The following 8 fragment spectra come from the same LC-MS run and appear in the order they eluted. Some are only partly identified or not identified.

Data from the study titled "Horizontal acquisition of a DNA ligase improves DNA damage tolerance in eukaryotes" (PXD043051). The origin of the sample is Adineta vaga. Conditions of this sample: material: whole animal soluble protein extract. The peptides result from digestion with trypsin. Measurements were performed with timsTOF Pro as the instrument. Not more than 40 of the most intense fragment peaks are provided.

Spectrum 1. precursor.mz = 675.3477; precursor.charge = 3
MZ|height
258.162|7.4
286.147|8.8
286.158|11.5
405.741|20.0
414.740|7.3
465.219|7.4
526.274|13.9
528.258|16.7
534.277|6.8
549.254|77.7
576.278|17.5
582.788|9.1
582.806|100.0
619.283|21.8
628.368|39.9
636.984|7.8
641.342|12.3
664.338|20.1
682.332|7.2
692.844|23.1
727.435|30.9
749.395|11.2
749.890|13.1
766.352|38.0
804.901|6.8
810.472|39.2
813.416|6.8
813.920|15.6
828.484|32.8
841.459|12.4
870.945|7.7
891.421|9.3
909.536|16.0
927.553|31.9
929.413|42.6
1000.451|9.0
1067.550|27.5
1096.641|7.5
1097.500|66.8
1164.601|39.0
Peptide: TIKDAVVTVPAYFNDSQR
How sure: more likely than not, 70%
Next best: KISEAVVTVPAYFNDSQR, less likely, 20%; anything else, less likely, 10%
The evidence is split between these peptides.
Explained peaks under the best match: 405.74 [b(8)-H2O(2+)] | 414.74 [b(8)(2+)] | 549.25 [y(9)(2+)] | 619.28 [y(5)] | 628.37 [b(6)] | 727.44 [b(7)] | 766.35 [y(6)] | 810.47 [b(8)-H2O] | 828.48 [b(8)] | 909.54 [b(9)-H2O] | 927.55 [b(9)] | 929.41 [y(7)] | 1000.45 [y(8)] | 1097.50 [y(9)]

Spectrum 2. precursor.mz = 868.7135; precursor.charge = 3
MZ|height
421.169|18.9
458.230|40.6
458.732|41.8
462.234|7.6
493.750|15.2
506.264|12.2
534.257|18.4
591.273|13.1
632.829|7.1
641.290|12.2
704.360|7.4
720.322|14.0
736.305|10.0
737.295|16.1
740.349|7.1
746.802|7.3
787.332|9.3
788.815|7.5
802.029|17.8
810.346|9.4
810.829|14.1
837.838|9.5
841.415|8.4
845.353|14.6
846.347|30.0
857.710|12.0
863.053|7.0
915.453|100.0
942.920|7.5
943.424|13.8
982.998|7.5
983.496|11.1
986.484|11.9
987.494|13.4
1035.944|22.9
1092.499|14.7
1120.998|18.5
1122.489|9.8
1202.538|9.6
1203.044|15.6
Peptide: AEYGLDATNVGDEGGFAPNIESAER with a sodium ion in place of a proton (+21.982 Da); the site is not settled
How sure: about even, 40%
Next best: anything else, about even, 60%
Explained peaks: 421.17 [b(4)] | 458.23 [y(8)(2+)] | 458.73 [y(8)(2+) isotope] | 462.23 [y(4)] | 493.75 [y(9)(2+)] | 506.26 [a(5)] | 534.26 [b(5)] | 591.27 [y(5)] | 704.36 [y(6)] | 720.32 [b(7)] | 802.03 [y(23)(3+)] | 863.05 [parent-NH3(3+)] | 915.45 [y(8)] | 942.92 [y(18)(2+)] | 943.42 [y(18)(2+) isotope] | 986.48 [y(9)] | 987.49 [y(9) isotope] | 1035.94 [y(20)(2+)] | 1092.50 [y(21)(2+)] | 1121.00 [y(22)(2+)] | 1202.54 [y(23)(2+)] | 1203.04 [y(23)(2+) isotope]

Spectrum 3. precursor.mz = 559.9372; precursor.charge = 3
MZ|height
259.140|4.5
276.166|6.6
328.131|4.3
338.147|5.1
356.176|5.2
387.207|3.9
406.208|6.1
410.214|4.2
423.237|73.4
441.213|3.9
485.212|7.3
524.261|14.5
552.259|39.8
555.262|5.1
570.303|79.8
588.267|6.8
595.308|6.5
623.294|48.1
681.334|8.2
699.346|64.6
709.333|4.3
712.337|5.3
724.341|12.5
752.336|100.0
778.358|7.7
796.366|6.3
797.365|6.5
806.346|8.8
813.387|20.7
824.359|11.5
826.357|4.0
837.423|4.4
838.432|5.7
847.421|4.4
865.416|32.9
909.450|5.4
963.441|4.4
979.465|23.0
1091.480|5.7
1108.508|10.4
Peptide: [Glu->pyro-Glu]-EGVFHAELNEFFTR
How sure: more likely than not, 70%
Next best: anything else, less likely, 30%
Explained peaks: 259.14 [y(2)-NH3] | 276.17 [y(2)] | 338.15 [internal-HAE] | 406.21 [y(3)-NH3] | 423.24 [y(3)] | 485.21 [internal-FHAE] | 524.26 [a(5)] | 552.26 [b(5)] | 555.26 [y(9)-NH3(2+)] | 570.30 [y(4)] | 623.29 [b(6)] | 681.33 [y(5)-H2O] | 699.35 [y(5)] | 724.34 [a(7)] | 752.34 [b(7)] | 796.37 [y(6)-NH3] | 797.37 [y(6)-NH3 isotope] | 813.39 [y(6)] | 837.42 [a(8)] | 847.42 [b(8)-H2O] | 865.42 [b(8)] | 909.45 [y(7)-NH3] | 979.47 [b(9)] | 1091.48 [b(10)-NH3] | 1108.51 [b(10)]

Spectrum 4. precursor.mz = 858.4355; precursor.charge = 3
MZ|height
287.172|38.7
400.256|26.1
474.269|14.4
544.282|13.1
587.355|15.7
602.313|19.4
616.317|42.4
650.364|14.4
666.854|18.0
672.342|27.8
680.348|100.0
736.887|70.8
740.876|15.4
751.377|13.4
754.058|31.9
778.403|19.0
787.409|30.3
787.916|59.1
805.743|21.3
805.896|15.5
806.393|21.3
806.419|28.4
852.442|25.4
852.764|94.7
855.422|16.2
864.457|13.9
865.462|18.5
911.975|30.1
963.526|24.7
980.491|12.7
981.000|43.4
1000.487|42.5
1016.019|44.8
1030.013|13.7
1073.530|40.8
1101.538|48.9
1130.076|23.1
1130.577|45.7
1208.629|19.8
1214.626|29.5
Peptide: TGGVLDAHLVMHQLTC[Carbamidomethyl]N[Ammonia-loss]GVLEGIR
How sure: more likely than not, 70%
Next best: anything else, less likely, 30%
Explained peaks: 474.27 [y(4)] | 587.36 [y(5)] | 616.32 [b(12)(2+)] | 680.35 [b(13)(2+)] | 736.89 [b(14)(2+)] | 751.38 [b(8)] | 778.40 [b(15)-H2O(2+)] | 787.41 [b(15)(2+)] | 805.74 [y(22)(3+)] | 805.90 [y(14)(2+)] | 806.39 [y(14)(2+) isotope] | 852.44 [parent-H2O(3+)] | 852.76 [parent-NH3(3+)] | 855.42 [y(15)(2+)] | 864.46 [b(9)] | 911.98 [y(16)(2+)] | 963.53 [b(10)] | 980.49 [y(17)(2+)] | 1000.49 [y(9)] | 1016.02 [y(18)(2+)] | 1073.53 [y(19)(2+)] | 1101.54 [y(10)] | 1130.08 [y(20)(2+)] | 1130.58 [y(20)(2+) isotope] | 1214.63 [y(11)]

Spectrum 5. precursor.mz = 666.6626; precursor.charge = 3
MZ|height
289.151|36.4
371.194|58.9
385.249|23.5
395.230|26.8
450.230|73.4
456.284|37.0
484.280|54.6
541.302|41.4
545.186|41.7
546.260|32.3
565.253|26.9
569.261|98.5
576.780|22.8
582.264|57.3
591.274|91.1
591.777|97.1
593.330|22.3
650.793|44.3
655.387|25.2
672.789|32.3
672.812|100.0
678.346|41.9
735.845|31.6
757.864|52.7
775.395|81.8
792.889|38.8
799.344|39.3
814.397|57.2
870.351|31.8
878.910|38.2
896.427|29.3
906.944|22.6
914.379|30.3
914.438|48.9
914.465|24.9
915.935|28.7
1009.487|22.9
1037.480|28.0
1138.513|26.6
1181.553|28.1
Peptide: GIAELGIYPAVDPLDSTSR + an aluminium ion in place of three protons (+23.958 Da) (site open)
How sure: highly likely, 90%
Explained peaks: 371.19 [b(4)] | 450.23 [y(4)] | 456.28 [a(5)] | 484.28 [b(5)] | 541.30 [b(6)] | 565.25 [y(5)] | 582.26 [y(11)-H2O(2+)] | 591.27 [y(11)(2+)] | 591.78 [y(11)(2+) isotope] | 672.81 [y(12)(2+)] | 678.35 [y(6)] | 757.86 [y(14)(2+)] | 775.40 [y(7)] | 814.40 [y(15)(2+)] | 878.91 [y(16)(2+)] | 914.38 [y(8)] | 914.44 [y(17)(2+)] | 1181.55 [y(11)]

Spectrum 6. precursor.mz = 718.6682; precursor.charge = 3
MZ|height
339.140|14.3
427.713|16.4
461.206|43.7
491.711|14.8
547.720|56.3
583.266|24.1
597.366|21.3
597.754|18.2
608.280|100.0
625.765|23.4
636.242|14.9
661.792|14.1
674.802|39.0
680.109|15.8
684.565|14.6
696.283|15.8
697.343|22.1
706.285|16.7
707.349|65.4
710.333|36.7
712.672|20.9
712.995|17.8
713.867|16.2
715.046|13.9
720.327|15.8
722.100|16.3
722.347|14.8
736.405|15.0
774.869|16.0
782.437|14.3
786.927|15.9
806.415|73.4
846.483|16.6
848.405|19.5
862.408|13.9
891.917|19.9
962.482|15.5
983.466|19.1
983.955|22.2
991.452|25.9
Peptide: GMALNLEPDNVGVVVFGNDR with a calcium ion in place of two protons (+37.947 Da); the site is not settled
How sure: about even, 40%
Next best: anything else, about even, 60%
Explained peaks: 461.21 [y(4)] | 608.28 [y(5)] | 707.35 [y(6)] | 712.67 [parent-H2O(3+)] | 713.00 [parent-NH3(3+)] | 806.42 [y(7)] | 983.47 [y(18)(2+)]

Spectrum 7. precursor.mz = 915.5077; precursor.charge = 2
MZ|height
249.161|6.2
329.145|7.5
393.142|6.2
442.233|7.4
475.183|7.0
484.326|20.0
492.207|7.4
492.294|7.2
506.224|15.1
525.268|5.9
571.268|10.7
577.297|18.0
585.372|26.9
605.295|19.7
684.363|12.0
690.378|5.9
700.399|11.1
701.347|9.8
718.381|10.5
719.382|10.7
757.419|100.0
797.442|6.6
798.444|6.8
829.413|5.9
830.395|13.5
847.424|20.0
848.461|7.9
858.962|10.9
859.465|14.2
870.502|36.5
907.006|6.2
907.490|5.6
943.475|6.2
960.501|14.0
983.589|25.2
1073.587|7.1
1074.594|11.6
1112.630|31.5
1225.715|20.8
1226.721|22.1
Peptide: IYNN[Deamidated]VLELIGDTPLVR
How sure: about even, 50%
Next best: IYN[Deamidated]NVLELIGDTPLVR, about even, 45%
The site of the modification is ambiguous.
Explained peaks under the best match: 249.16 [a(2)] | 329.15 [internal-NN[Deamidated]V] | 393.14 [internal-YNN[Deamidated]] | 442.23 [internal-NN[Deamidated]VL] | 484.33 [y(4)] | 492.21 [internal-YNN[Deamidated]V] | 492.29 [y(9)(2+)] | 506.22 [b(4)] | 577.30 [a(5)] | 585.37 [y(5)] | 605.30 [b(5)] | 690.38 [a(6)] | 700.40 [y(6)] | 701.35 [b(6)-NH3] | 718.38 [b(6)] | 757.42 [y(7)] | 829.41 [b(7)-H2O] | 830.40 [b(7)-NH3] | 847.42 [b(7)] | 858.96 [y(15)(2+)] | 859.47 [y(15)(2+) isotope] | 870.50 [y(8)] | 943.48 [b(8)-NH3] | 960.50 [b(8)] | 983.59 [y(9)] | 1073.59 [b(9)] | 1112.63 [y(10)] | 1225.72 [y(11)] | 1226.72 [y(11) isotope]

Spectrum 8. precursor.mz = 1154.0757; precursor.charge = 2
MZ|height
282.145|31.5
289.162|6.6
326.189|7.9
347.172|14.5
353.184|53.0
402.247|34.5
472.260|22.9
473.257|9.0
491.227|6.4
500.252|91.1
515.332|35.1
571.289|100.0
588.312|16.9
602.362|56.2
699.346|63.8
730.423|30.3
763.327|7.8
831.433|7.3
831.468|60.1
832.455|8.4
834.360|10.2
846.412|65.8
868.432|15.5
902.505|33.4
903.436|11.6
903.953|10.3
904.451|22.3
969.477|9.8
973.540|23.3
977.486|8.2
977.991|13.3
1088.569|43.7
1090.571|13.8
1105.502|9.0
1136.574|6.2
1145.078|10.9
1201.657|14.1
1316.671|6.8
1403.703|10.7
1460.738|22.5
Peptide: unidentified